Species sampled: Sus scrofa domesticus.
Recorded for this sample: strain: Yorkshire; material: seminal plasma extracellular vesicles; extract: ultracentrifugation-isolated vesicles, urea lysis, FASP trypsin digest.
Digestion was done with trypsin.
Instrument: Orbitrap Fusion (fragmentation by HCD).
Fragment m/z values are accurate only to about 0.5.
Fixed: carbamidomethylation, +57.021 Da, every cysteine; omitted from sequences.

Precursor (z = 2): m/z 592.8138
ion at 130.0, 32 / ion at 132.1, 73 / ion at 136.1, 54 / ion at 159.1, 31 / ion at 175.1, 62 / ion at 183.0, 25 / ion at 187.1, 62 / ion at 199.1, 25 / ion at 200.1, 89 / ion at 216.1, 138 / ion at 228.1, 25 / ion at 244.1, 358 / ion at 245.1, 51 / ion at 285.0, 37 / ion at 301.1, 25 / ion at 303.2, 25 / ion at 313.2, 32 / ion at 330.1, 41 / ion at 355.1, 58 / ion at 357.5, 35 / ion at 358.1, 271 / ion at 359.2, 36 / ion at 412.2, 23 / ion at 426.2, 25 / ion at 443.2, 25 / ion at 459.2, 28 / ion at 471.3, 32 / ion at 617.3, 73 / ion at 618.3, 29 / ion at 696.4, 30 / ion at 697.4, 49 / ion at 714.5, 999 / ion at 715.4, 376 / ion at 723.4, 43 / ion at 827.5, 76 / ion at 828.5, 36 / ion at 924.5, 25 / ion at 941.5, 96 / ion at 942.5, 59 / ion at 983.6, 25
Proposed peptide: GWNLPGTGVQR
Match probability: 0.99
Alternatives: n/a
Mods: none
Theoretical neutral mass: 1183.6098 Da
Intensity explained: 80%
Measured neutral mass: 1183.613 Da
Residues the ladder does not order: G1-W2, G6-T7, G8-V9
Peak assignments:
714.5	y7+
715.4	y7+ iso1
244.1	b2+
358.1	b3+
216.1	a2+
941.5	y9+
827.5	y8+
617.3	y6+
175.1	y1+
942.5	y9+ iso1
697.4	y7-NH3+
330.1	a3+
828.5	y8+ iso1
359.2	b3+ iso1
471.3	b4+
159.1	imm(W)
696.4	y7-H2O+
618.3	y6+ iso1
459.2	y4+
924.5	y9-NH3+
443.2	a4+
303.2	y2+